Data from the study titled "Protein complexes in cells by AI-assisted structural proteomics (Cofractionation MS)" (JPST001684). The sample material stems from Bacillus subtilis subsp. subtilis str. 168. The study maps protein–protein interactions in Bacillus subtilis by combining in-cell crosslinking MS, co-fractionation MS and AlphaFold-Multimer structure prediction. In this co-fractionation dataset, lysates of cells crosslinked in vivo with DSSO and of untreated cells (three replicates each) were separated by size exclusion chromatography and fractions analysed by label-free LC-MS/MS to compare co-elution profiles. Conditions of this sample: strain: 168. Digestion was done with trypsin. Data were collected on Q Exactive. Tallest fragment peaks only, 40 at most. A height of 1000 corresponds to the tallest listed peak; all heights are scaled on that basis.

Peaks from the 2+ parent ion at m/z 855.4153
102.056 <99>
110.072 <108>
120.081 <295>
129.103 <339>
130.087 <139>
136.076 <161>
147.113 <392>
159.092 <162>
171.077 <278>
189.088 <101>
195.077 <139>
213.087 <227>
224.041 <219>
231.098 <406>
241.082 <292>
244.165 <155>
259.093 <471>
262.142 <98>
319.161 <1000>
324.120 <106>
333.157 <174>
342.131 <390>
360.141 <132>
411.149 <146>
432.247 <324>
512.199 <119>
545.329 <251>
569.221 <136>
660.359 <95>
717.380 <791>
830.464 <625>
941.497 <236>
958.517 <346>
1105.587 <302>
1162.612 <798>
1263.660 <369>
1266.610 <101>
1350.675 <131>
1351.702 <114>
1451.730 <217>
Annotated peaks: 147.113 -> y1 +K, 262.142 -> y2 +D, 319.161 -> y3 +G, 432.247 -> y4 +I, 545.329 -> y5 +L, 660.359 -> y6 +D, 717.380 -> y7 +G, 830.464 -> y8 +L, 958.517 -> y9 +Q, 1105.587 -> y10 +F, 1162.612 -> y11 +G, 1263.660 -> y12 +T, 1451.730 -> y14 +TS, 259.093 -> b2 +EE, 360.141 -> b3 +T, 129.103 -> y1-H2O, 130.087 -> y1-NH3, 941.497 -> y9-NH3, 241.082 -> b2-H2O, 342.131 -> b3-H2O, 102.056 -> a1, 231.098 -> a2, 171.077 -> internal-TS-H2O, 189.088 -> internal-TS, 333.157 -> internal-GFQ, 120.081 -> imm. F
Assignment: EETSTGFQLGDLIGDK
Probability correct: 99%
Other candidates: nothing close
Molecular formula: C73H116N18O29 | Calculated mass: 1708.8156 Da | Bond coverage: 14 of 15 | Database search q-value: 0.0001 | Source protein: Small ribosomal subunit protein bS1 homolog (ypfD, P38494) | Residues: 362-377 | Taxon: Bacillus subtilis | Stretches of unproven order: none